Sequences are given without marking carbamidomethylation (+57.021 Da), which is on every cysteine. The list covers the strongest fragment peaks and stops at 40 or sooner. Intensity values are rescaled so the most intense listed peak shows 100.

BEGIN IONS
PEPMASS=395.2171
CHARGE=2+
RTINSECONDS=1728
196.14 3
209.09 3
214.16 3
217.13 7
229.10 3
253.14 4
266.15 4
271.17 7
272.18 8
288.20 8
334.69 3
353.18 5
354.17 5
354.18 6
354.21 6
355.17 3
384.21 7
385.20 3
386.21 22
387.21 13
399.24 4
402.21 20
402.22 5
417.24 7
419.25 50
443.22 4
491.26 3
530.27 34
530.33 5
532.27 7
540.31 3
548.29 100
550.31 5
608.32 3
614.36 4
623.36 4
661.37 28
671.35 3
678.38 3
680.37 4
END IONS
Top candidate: GAIEMIR, 98%
Molecular formula: C33H60N10O10S
Monoisotopic mass: 788.4215 Da
From protein: Uncharacterized protein (BKM63_14415, A0A1J7CPX6)
Protein positions: 164-170
Precursor neutral mass: 788.420 Da
Fragment annotation: a3 = 214.16, y2-NH3 = 271.17, y2 = 288.20, b4-H2O = 353.18, parent-H2O 2+ = 386.21, y3-NH3 = 402.21, y3 = 419.25, y4-H2O = 530.27, y4 = 548.29, y5 = 661.37

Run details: Derived from Flavobacterium johnsoniae. The protease here was trypsin. The mass spectrometer was timsTOF Pro.